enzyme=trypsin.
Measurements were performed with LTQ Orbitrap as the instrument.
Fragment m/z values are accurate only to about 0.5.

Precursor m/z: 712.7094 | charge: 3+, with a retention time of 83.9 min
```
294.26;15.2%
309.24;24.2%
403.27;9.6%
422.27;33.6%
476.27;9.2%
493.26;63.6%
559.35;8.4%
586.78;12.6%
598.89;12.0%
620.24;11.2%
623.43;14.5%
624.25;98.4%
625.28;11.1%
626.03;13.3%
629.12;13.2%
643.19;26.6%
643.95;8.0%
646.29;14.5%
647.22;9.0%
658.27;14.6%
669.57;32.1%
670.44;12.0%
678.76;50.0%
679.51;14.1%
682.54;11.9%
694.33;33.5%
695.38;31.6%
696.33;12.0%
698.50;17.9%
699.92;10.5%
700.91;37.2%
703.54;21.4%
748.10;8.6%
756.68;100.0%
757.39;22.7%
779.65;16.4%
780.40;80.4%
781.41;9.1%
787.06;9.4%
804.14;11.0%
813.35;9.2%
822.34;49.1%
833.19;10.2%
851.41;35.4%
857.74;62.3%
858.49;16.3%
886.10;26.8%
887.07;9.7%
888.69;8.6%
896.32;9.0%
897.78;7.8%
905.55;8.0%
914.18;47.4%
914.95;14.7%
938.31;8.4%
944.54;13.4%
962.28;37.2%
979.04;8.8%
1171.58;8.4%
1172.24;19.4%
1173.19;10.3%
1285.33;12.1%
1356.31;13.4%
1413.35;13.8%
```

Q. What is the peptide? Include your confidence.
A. VIESTQDLGNDLAGVMALQR[+6.0201]
Posterior probability: 99%

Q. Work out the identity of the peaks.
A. 309.24 [y2+], 422.27 [y3+], 476.27 [y4-NH3+], 493.26 [y4+], 586.78 [b11++], 624.25 [y5+], 625.28 [y5+ iso1], 626.03 [y12++], 643.19 [b12++], 658.27 [b6+], 678.76 [b13++], 682.54 [y13++], 698.50 [b14-H2O++], 756.68 [b15++], 780.40 [y7+], 781.41 [y7+ iso1], 804.14 [y15++], 813.35 [b16-H2O++], 822.34 [b16++], 851.41 [y8+], 857.74 [b17++], 897.78 [y17++], 905.55 [b18-H2O++], 914.18 [b18++], 962.28 [y18++]

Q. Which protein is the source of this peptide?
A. Spectrin beta chain, non-erythrocytic 1 (Sptbn1, Q62261), residues 977 to 996.